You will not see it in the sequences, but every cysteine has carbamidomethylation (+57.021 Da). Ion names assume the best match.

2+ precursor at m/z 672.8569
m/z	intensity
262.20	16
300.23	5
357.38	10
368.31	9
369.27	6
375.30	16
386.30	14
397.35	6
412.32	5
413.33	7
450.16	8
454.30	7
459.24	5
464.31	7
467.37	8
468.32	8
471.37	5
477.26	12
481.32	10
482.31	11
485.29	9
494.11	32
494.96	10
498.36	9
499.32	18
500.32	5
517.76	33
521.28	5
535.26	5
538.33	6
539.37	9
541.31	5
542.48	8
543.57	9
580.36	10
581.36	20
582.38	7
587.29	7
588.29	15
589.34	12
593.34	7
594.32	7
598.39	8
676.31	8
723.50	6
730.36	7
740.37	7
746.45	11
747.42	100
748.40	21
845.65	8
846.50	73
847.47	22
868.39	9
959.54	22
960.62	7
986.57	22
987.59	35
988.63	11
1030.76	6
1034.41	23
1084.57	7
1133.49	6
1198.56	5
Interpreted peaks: 262.20 = y2 +N[Deamidated]K; 477.26 = y4 +QS; 676.31 = y6 +AQ; 747.42 = y7 +A; 846.50 = y8 +V; 959.54 = y9 +L; 386.30 = b4; 499.32 = b5 +L; 598.39 = b6 +V; 740.37 = b8 +AA; 868.39 = b9 +Q; 1198.56 = b12 +QSN[Deamidated]; 459.24 = y4-H2O; 587.29 = y5-H2O; 588.29 = y5-NH3; 730.36 = y7-NH3; 368.31 = b4-H2O; 481.32 = b5-H2O; 482.31 = b5-NH3; 580.36 = b6-H2O; 581.36 = b6-NH3; 723.50 = b8-NH3; 471.37 = a5; 500.32 = b5+i; 582.38 = b6-NH3+i; 748.40 = y7+i; 847.47 = y8+i; 960.62 = y9+i
Proposed sequence: LSNALVAAQQSN[Deamidated]K [0.75] or LSNALVAAQQ[Deamidated]SNK [0.20]
The peaks do not settle the modification site.
Measured neutral mass: 1343.699 Da

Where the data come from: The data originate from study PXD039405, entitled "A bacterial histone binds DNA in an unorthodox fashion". Peptides were produced with trypsin as the protease. For these spectra the fragmentation method was CID. Fragments were measured at unit resolution, so match them within 0.5 m/z.